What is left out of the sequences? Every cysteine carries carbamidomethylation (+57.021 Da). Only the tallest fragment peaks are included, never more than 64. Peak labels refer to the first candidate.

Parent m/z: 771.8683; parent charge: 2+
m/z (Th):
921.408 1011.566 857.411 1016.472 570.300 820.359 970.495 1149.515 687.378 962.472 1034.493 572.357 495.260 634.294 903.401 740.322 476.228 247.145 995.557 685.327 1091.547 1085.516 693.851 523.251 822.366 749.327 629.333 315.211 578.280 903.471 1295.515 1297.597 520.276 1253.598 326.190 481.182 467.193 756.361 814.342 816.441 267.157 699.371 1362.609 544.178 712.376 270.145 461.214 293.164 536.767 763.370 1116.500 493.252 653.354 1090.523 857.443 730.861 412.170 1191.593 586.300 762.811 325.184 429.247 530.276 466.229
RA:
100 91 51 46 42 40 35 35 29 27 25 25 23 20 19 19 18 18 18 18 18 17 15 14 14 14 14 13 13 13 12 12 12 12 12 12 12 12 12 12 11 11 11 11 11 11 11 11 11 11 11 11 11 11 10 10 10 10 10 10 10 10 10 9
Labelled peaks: {"b2": 247.145, "y9++": 461.214, "y4": 476.228, "FFDI internal": 523.251, "y6-CH4SO": 570.300, "y6": 634.294, "y7-CH4SO": 685.327, "y7": 749.327, "y8-CH4SO": 756.361, "y8": 820.359, "y9-CH4SO": 857.411, "y9-H2O": 903.401, "y9": 921.408, "y10-CH4SO": 970.495, "y10-H2O": 1016.472, "y10": 1034.493, "y11-CH4SO": 1085.516, "y11": 1149.515}
Match: VFFDITADGTPM[Oxidation]GR
Estimated probability: 0.99
Chemical formula: C68H103N17O22S
Theoretical neutral mass: 1541.7184 Da
Precursor error: +2.3 ppm
Explained intensity: 44%
Bond coverage: 8 of 13
Protein: Peptidyl-prolyl cis-trans isomerase (ppiaa, A0A8C9X190)
Protein positions: 6-19
Measured neutral mass: 1541.722 Da

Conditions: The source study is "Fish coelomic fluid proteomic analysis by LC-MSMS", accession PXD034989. Enzyme: trypsin. The spectra were recorded on timsTOF Pro.